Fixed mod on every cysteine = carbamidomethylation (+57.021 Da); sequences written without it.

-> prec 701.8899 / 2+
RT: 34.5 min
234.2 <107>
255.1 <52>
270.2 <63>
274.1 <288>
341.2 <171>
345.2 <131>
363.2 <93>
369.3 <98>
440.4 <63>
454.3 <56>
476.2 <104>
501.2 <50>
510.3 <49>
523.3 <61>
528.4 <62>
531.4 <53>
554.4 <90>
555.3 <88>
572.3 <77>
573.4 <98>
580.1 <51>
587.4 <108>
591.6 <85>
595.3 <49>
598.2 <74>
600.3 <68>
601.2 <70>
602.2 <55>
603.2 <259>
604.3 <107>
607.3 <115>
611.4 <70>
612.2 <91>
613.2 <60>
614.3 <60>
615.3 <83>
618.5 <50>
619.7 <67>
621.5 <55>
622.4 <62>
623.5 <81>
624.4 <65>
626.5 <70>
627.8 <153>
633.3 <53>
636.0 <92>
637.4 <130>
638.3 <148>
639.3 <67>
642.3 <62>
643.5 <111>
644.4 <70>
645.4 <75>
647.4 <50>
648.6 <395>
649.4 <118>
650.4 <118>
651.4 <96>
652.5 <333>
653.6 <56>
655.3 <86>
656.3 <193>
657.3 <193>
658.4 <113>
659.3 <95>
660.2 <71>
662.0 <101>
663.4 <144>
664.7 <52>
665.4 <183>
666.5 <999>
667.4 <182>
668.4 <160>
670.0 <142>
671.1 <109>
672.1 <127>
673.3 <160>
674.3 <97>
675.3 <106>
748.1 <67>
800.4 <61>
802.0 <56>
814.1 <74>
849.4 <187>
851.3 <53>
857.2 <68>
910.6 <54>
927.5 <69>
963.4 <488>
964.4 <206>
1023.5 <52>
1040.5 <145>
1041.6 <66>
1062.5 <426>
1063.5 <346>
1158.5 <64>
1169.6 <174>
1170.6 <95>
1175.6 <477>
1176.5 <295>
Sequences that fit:
1. VKIVNNQMIESK (0.99)
Formula: C60H107N17O19S; Theoretical neutral mass: 1401.7650 Da; Precursor mass error: +0.2 ppm; Matched intensity: 34%; Backbone bonds with an ion: 9 of 11; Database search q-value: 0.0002; Protein's organism: Trypanosoma cruzi; Neutral mass: 1401.765 Da; Residues whose order the peaks leave open: N6-Q7, S11-K12
Peak annotations: 234.2 -> y2+ | 341.2 -> b3+ | 345.2 -> y3-H2O+ | 363.2 -> y3+ | 440.4 -> b4+ | 476.2 -> y4+ | 554.4 -> b5+ | 607.3 -> y5+ | 652.5 -> y11++ | 849.4 -> y7+ | 927.5 -> b8+ | 963.4 -> y8+ | 964.4 -> y8+ isotope | 1023.5 -> b9-NH3+ | 1040.5 -> b9+ | 1041.6 -> b9+ isotope | 1062.5 -> y9+ | 1063.5 -> y9+ isotope | 1158.5 -> y10-NH3+ | 1169.6 -> b10+ | 1170.6 -> b10+ isotope | 1175.6 -> y10+ | 1176.5 -> y10+ isotope

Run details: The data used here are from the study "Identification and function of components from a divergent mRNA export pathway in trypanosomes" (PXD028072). Species of origin: Trypanosoma cruzi Dm28c. Conditions of this sample: strain: Dm28c; genotype: wild type. Enzymatic digestion was performed using trypsin. Spectrometer: LTQ Orbitrap XL ETD. MS2 resolution: low (0.5 m/z tolerance).